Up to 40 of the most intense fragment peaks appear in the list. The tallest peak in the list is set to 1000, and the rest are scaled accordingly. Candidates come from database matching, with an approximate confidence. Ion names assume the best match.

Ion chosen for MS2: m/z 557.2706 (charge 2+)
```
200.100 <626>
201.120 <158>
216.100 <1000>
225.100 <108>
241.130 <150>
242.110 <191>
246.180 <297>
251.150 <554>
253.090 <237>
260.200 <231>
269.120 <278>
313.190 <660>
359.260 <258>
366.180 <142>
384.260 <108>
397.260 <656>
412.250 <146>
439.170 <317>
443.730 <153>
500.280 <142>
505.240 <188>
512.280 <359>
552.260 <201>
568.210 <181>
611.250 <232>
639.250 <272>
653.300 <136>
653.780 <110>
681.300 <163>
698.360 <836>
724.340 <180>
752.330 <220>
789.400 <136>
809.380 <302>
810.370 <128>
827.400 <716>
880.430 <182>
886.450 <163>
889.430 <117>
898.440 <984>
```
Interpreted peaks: 260.200 -> y2 | 397.260 -> y3 | 512.280 -> y4 | 698.360 -> y5 | 827.400 -> y6 | 898.440 -> y7 | 216.100 -> b2 | 809.380 -> y6-18 | 810.370 -> y6-17 | 880.430 -> y7-18 | 269.120 -> b3-18 | 251.150 -> internal-HL | 439.170 -> internal-WDH | 568.210 -> internal-EWDH
Possible sequences:
* NTAEWDHLK: high, 99%
Elemental formula: C49H72N14O16; Precursor mass error: +1.4 ppm; Explained intensity: 55%; Backbone bonds with an ion: 6 of 8; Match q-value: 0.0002; Observed mass: 1112.527 Da; Peptide ends: one end was not made by the enzyme

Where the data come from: Material from Rattus norvegicus was analysed. The sample was digested using trypsin. Instrument used: Q Exactive HF-X.